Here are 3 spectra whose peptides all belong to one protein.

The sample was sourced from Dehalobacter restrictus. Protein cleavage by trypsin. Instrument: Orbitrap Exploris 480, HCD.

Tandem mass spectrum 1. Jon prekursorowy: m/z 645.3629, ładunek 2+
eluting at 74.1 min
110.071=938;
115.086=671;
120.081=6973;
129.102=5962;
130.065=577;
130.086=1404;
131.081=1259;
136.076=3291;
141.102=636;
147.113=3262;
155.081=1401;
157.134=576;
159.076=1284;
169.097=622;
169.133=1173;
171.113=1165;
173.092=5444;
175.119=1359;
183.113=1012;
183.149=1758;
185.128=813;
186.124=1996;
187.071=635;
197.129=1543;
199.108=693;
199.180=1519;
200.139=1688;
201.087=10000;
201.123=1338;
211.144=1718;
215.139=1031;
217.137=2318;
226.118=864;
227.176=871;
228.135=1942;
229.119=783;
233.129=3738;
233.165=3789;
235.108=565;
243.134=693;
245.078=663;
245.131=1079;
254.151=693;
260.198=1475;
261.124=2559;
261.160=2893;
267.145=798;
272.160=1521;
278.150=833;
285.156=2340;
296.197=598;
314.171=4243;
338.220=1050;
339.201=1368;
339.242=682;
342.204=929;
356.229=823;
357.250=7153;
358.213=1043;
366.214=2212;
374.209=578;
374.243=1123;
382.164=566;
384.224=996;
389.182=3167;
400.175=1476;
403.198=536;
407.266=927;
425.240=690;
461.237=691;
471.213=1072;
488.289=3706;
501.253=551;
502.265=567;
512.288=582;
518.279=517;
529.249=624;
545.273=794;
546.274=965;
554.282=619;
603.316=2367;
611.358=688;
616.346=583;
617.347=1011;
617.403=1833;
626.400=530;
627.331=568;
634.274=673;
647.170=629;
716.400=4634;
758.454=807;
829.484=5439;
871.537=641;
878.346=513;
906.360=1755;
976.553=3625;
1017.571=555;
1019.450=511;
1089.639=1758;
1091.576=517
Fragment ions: imm. F = 120.081 | y(1)-H2O = 129.102 | y(1)-NH3 = 130.086 | y(1) = 147.113 | a(2) = 173.092 | b(2) = 201.087 | y(2) = 260.198 | b(3) = 314.171 | internal LLD = 342.204 | y(3) = 357.250 | internal LFL = 374.243 | b(4) = 461.237 | y(4) = 488.289 | y(5) = 603.316 | y(6) = 716.400 | y(7) = 829.484 | y(8) = 976.553 | y(9) = 1089.639
Leading candidate: AELFLLDMPLK, very strong

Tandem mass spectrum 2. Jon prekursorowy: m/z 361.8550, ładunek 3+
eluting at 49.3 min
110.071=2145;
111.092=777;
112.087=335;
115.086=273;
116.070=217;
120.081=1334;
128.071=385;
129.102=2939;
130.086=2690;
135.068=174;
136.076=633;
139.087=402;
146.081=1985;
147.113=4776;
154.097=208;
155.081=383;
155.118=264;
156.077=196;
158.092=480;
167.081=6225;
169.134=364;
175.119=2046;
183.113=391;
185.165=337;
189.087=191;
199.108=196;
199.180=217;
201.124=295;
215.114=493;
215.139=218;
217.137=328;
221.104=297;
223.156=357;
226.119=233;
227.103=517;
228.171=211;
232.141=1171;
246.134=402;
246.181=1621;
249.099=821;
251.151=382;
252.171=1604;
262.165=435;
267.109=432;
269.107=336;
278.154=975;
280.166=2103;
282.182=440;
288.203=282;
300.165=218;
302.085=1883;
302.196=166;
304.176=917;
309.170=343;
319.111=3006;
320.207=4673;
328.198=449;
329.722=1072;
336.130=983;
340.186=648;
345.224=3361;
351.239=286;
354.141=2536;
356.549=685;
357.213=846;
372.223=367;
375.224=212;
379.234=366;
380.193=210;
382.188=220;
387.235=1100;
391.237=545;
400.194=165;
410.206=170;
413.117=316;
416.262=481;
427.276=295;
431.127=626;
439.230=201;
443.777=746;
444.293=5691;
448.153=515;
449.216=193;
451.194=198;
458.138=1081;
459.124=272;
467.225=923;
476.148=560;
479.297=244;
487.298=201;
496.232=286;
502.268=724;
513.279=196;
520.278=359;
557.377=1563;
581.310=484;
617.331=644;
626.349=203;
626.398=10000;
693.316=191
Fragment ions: imm. H = 110.071 | y(1)-H2O = 129.102 | y(1)-NH3 = 130.086 | y(1) = 147.113 | a(2) = 189.087 | y(2) = 278.154 | y(5)-H2O 2+ = 300.165 | y(5) 2+ = 309.170 | b(3)-H2O = 336.130 | b(3) = 354.141 | y(3) = 391.237 | a(4) = 439.230 | b(4)-H2O = 449.216 | b(4) = 467.225 | y(4)-H2O = 502.268 | y(4) = 520.278 | y(5) = 617.331 | b(6) = 693.316
Leading candidate: SEHIPELMK, very strong

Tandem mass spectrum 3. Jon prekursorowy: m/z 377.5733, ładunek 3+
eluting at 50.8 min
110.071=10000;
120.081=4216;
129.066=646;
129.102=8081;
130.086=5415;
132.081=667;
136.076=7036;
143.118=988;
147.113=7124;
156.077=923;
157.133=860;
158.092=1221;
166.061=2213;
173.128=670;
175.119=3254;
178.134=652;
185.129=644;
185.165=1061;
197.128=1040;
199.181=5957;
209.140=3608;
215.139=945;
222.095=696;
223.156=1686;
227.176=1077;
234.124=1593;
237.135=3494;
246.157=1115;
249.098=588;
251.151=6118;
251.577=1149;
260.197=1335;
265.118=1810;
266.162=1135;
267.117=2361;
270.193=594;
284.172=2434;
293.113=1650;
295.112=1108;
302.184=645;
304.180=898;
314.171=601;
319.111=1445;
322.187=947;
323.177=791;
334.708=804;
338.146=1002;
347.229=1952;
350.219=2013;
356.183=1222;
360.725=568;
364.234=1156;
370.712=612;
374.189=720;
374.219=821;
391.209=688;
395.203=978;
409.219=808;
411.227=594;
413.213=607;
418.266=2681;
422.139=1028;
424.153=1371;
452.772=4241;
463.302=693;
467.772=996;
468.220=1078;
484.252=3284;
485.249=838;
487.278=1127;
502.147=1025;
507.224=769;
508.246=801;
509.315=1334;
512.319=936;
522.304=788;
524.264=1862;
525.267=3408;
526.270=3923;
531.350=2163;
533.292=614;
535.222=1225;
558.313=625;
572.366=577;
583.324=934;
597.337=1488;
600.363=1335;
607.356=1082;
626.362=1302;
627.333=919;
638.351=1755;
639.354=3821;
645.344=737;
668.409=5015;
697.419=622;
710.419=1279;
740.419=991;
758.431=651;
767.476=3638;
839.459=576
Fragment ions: imm. H = 110.071 | y(1)-H2O = 129.102 | y(1)-NH3 = 130.086 | y(1) = 147.113 | a(2) = 199.181 | b(2) = 227.176 | y(2) = 260.197 | y(8) 3+ = 302.184 | internal HLA = 322.187 | y(6) 2+ = 334.708 | y(3) = 347.229 | internal LHV = 350.219 | b(3) = 364.234 | internal HLAS = 409.219 | y(4) = 418.266 | y(8) 2+ = 452.772 | b(4) = 463.302 | internal LHVH = 487.278 | y(9) 2+ = 509.315 | y(5) = 531.350 | a(5) = 572.366 | b(5) = 600.363 | y(6) = 668.409 | y(7) = 767.476
Leading candidate: ILHVHLASLK, very strong

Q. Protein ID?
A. o-succinylbenzoate synthase (menC, A0A857DIW9).

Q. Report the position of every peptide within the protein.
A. AELFLLDMPLK (6-16), SEHIPELMK (195-203), ILHVHLASLK (299-308).

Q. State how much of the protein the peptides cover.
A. Coverage: 30 of 367 residues, 8%.